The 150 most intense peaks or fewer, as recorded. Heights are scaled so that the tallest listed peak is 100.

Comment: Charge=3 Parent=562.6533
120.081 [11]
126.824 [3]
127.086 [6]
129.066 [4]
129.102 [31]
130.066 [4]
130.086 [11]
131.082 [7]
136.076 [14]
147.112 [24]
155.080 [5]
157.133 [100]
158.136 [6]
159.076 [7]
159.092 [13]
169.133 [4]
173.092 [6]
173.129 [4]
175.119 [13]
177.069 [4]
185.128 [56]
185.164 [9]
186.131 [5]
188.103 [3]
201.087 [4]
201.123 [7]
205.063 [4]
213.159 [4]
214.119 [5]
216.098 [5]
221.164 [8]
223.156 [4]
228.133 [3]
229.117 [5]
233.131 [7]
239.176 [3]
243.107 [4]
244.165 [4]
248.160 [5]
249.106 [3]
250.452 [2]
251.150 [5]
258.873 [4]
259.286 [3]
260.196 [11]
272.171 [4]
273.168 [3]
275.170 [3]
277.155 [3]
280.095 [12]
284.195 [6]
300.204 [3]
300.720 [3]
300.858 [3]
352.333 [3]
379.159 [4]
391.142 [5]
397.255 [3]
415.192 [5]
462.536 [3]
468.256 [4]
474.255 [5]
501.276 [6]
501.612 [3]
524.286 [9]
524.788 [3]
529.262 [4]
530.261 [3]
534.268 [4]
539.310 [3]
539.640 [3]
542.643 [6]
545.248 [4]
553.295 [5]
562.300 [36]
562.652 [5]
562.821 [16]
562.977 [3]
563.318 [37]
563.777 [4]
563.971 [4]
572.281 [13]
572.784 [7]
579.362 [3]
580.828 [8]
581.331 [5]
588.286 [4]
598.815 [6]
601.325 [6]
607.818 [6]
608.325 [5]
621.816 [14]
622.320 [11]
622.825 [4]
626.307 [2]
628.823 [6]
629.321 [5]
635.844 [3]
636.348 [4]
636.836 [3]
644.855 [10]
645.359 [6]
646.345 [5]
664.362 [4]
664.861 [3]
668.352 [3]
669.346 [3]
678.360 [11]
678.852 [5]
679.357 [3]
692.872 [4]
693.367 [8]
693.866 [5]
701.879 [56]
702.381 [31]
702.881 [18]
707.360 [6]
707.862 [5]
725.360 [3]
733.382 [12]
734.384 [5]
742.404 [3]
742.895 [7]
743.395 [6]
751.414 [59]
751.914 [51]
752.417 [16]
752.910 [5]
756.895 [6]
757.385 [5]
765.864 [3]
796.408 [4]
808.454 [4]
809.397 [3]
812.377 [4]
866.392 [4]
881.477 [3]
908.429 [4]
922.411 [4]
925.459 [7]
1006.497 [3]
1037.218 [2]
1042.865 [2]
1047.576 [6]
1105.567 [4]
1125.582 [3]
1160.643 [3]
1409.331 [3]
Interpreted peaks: 147.11 y1 +K, 260.20 y2 +I, 397.26 y3 +H, 1047.58 y8, 524.29 y8++, 644.86 y10++ +QL, 701.88 y11++ +N, 468.26 y11+++, 751.41 y12++ +V, 501.28 y12+++, 185.13 b2 +AL, 284.20 b3 +V, 1160.64 b10, 580.83 b10++, 129.10 y1-H2O, 130.09 y1-NH3, 692.87 y11-H2O++, 693.37 y11-NH3++, 742.40 y12-H2O++, 742.90 y12-NH3++, 636.35 b11-H2O++, 636.84 b11-NH3++, 157.13 a2, 562.65 p+++, 185.16 int. LV-CO, 201.12 int. VE-CO, 213.16 int. LV, 214.12 int. VN, 223.16 int. LH-CO, 229.12 int. VE, 243.11 int. NQ, 251.15 int. LH, 158.14 a2 M+1, 186.13 b2 M+1, 501.61 y12+++ M+1, 524.79 y8++ M+1, 581.33 b10++ M+1, 645.36 y10++ M+1, 693.87 y11-NH3++ M+1, 702.38 y11++ M+1, 702.88 y11++ M+2, 743.40 y12-NH3++ M+1, 751.91 y12++ M+1, 752.42 y12++ M+2
Peptide call: ALVNQLHERVEHIK (prob. 99%)
PTMs: none | Elemental formula: C74H124N24O21 | Calculated monoisotopic mass: 1684.9373 Da | Bond coverage: 8 of 13 | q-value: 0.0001 | Taxon: Homo sapiens

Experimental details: Source organism: Homo sapiens. Experimental condition: strain: HEK293; material: cell lysate; extract: GFP-Trap affinity pull-down. Proteolytic enzyme: trypsin. Instrument and fragmentation method: Q Exactive HF-X, HCD.